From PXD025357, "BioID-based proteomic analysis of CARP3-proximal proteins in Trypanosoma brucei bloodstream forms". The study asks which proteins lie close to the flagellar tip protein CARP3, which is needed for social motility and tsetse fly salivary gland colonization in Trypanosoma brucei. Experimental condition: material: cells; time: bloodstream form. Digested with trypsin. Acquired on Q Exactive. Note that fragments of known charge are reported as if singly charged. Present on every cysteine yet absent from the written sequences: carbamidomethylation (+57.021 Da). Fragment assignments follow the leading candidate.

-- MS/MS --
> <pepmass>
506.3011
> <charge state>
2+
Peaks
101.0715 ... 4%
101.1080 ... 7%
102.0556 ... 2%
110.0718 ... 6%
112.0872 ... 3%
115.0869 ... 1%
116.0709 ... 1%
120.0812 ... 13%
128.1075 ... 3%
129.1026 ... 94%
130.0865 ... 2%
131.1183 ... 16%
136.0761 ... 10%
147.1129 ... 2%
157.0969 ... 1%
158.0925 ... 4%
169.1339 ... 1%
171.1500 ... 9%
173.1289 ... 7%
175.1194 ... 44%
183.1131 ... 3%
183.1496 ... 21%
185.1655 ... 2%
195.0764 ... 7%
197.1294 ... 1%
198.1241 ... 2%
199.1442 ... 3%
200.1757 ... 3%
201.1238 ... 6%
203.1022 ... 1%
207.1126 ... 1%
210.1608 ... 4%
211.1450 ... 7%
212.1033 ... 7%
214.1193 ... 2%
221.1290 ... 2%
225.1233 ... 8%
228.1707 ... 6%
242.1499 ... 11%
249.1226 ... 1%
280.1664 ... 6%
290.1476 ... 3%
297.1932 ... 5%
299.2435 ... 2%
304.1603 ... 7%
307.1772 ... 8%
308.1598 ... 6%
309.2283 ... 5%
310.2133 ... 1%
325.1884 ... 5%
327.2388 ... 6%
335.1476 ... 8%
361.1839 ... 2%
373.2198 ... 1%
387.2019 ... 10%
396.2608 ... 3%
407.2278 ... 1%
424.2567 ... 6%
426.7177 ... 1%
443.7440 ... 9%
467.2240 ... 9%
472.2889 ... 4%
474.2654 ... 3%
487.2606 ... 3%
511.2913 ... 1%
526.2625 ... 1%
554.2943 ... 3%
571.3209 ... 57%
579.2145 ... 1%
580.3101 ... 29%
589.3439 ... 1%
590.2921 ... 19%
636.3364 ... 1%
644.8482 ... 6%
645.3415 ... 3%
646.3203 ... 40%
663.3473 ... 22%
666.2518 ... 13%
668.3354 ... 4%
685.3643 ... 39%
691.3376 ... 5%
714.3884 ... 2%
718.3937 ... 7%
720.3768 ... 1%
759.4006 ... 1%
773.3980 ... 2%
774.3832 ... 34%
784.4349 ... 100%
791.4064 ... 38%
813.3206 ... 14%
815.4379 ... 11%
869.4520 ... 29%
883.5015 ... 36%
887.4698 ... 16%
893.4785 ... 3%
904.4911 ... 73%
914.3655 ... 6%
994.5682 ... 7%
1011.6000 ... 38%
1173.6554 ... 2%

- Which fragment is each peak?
    101.1080 a(1)
  112.0872 imm R-NH3
  158.0925 y(1)-NH3
  175.1194 y(1)
  200.1757 a(2)
  210.1608 b(2)-H2O
  211.1450 b(2)-NH3
  228.1707 b(2)
  290.1476 y(2)
  299.2435 a(3)
  309.2283 b(3)-H2O
  310.2133 b(3)-NH3
  325.1884 NPL internal
  327.2388 b(3)
  361.1839 y(3)
  424.2567 b(4)-NH3
  474.2654 y(4)
  554.2943 y(5)-NH3
  571.3209 y(5)
  668.3354 y(6)-NH3
  685.3643 y(6)
  784.4349 y(7)
  883.5015 y(8)
  1011.6000 prec

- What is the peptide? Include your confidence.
  KVVNPLADR
Assignment confidence: 0.99

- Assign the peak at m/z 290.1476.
  The peak at m/z 290.1476 is y(2): the last 2 residues (DR), charge 1+.

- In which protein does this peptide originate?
  Invariant surface glycoprotein (Tb927.5.309b, B2ZWC1), residues 57 to 65.

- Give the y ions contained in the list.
  y1, y2, y3, y4, y5, y6, y7 and y8.

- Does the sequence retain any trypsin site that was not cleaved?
  After K1; 1 in total.